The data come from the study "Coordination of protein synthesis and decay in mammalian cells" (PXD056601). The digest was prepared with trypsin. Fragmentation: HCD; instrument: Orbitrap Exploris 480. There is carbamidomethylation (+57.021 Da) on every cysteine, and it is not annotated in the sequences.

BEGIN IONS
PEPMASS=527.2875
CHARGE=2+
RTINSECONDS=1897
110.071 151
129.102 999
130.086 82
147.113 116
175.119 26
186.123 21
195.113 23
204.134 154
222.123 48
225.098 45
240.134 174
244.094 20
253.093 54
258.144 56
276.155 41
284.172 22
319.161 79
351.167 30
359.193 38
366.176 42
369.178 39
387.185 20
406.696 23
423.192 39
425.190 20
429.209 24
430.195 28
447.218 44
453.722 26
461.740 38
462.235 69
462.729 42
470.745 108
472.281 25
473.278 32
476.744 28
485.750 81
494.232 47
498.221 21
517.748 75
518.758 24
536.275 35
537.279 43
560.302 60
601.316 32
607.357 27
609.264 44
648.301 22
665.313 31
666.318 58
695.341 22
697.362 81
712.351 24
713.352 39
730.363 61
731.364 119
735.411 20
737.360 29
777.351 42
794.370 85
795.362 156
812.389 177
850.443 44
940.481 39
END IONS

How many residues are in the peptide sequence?
Peptide length = 9 residues.

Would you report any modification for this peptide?
Yep: deamidation on N7.

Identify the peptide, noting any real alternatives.
IKDHLQN[Deamidated]GK (confidence 99%)

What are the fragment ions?
129.102 y1-H2O
812.389 y7
795.362 y7-NH3
204.134 y2
110.071 imm H
147.113 y1
470.745 y8++
794.370 y7-H2O
130.086 y1-NH3
697.362 y6
319.161 y3
462.235 y8-NH3++
560.302 y5
494.232 DHLQ internal
850.443 b7
447.218 y4
366.176 DHL internal
940.481 y8
461.740 y8-H2O++
430.195 y4-NH3
607.357 b5
429.209 y4-H2O
406.696 y7++
186.123 y2-H2O
735.411 b6

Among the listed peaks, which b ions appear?
b5, b6 and b7.